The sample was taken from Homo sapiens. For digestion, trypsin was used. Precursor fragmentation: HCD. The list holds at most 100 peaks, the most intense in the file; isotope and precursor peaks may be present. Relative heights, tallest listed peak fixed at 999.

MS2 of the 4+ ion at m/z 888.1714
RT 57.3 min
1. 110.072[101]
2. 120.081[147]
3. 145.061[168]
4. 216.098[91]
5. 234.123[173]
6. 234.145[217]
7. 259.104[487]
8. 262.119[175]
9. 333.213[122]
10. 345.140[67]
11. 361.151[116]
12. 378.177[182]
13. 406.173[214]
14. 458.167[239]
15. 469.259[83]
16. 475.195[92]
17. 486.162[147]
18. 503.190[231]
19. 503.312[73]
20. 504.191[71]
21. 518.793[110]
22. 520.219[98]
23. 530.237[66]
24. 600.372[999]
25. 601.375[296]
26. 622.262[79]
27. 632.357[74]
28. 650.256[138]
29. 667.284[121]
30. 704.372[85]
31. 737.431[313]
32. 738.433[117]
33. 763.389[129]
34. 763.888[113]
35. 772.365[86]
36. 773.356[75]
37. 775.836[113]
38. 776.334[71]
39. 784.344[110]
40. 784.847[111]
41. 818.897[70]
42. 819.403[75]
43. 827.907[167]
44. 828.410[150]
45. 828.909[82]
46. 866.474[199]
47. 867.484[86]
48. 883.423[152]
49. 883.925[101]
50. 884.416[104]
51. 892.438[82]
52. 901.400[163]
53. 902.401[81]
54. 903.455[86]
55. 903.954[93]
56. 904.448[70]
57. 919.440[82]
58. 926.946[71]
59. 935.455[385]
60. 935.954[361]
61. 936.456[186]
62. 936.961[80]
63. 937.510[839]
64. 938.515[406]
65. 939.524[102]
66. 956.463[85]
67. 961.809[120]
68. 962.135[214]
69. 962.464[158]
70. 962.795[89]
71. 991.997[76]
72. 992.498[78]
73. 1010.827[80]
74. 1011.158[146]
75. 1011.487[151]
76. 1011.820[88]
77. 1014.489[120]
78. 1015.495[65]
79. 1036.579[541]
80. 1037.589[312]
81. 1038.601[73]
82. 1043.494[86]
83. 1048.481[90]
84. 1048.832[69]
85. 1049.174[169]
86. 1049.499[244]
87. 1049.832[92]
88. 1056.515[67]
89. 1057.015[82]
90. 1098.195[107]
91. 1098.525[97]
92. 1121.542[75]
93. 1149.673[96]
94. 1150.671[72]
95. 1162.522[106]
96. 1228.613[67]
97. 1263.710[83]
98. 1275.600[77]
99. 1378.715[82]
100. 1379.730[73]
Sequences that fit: {"SGNFNFGAYHTLEEISQEM(ox)DNLVAEHPGLVSK": 0.99}
Source protein: Carboxypeptidase A2 (CPA2, P48052)
Taxon: Homo sapiens
Interpreted peaks:
imm(H): 110.072
imm(F): 120.081
b2: 145.061
internal SQ: 216.098
internal NF-CO: 234.123
y2: 234.145
b3: 259.104
internal NF: 262.119
y3: 333.213
internal SQE: 345.140
a4: 378.177
b4: 406.173
y9 2+: 469.259
b5-NH3: 503.190
b5-NH3 isotope: 504.191
y10 2+: 518.793
b5: 520.219
y6: 600.372
y6 isotope: 601.375
y12 2+: 632.357
b6-NH3: 650.256
b6: 667.284
y7: 737.431
y7 isotope: 738.433
y14 2+: 763.389
y14 2+ isotope: 763.888
b14-NH3 2+: 775.836
b14-NH3 2+ isotope: 776.334
b14 2+: 784.344
b14 2+ isotope: 784.847
y15-H2O 2+: 818.897
y15-H2O 2+ isotope: 819.403
y15 2+: 827.907
y15 2+ isotope: 828.410
y15 2+ 2nd isotope: 828.909
y8: 866.474
y8 isotope: 867.484
y16-NH3 2+: 883.423
y16-NH3 2+ isotope: 883.925
y17-CH4SO 2+: 903.455
y17-CH4SO 2+ isotope: 903.954
y17-CH4SO 2+ 2nd isotope: 904.448
y17-NH3 2+: 926.946
y17 2+: 935.455
y17 2+ isotope: 935.954
y17 2+ 2nd isotope: 936.456
y17 2+ 3rd isotope: 936.961
y9: 937.510
y9 isotope: 938.515
y9 2nd isotope: 939.524
y18 2+: 991.997
y18 2+ isotope: 992.498
y27 3+: 1010.827
y27 3+ isotope: 1011.158
y27 3+ 2nd isotope: 1011.487
y27 3+ 3rd isotope: 1011.820
y10: 1036.579
y10 isotope: 1037.589
y10 2nd isotope: 1038.601
y28 3+: 1048.832
y28 3+ isotope: 1049.174
y28 3+ 2nd isotope: 1049.499
y28 3+ 3rd isotope: 1049.832
y19 2+: 1056.515
y19 2+ isotope: 1057.015
y11: 1149.673
y11 isotope: 1150.671
y12: 1263.710